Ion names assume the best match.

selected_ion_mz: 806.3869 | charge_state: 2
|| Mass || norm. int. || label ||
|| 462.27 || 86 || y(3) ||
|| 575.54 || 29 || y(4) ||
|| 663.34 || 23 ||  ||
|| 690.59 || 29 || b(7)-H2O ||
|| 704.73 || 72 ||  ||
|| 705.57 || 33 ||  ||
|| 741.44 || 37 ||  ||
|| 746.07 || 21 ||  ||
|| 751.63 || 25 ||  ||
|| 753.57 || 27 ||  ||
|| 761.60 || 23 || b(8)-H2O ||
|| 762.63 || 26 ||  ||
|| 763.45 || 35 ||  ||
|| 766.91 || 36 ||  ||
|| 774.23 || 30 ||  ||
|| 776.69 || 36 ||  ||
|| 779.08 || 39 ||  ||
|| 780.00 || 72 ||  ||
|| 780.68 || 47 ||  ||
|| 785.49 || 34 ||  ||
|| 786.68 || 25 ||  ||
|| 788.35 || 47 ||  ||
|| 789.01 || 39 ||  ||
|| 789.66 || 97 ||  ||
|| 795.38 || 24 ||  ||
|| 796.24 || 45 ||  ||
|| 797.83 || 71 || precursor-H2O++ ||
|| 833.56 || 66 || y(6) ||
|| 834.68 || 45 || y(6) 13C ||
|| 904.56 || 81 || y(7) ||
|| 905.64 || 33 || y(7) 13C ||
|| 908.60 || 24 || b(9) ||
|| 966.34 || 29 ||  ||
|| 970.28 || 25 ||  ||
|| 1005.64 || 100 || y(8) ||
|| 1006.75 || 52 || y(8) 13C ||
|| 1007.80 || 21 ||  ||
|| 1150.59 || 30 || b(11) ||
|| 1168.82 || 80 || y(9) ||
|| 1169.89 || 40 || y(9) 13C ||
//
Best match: LGSGEYTAEELC[+71.0371]IR
Posterior probability: 0.70
Precursor neutral mass: 1610.759 Da

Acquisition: Taxon: Mus musculus. Conditions of this sample: strain: Neuro2A; material: cells; extract: anti-FLAG immunoprecipitate, SDS-PAGE separated. Protein digestion was performed with trypsin. Data were collected on LTQ Orbitrap. Low-resolution MS/MS; allow 0.5 m/z on fragment masses.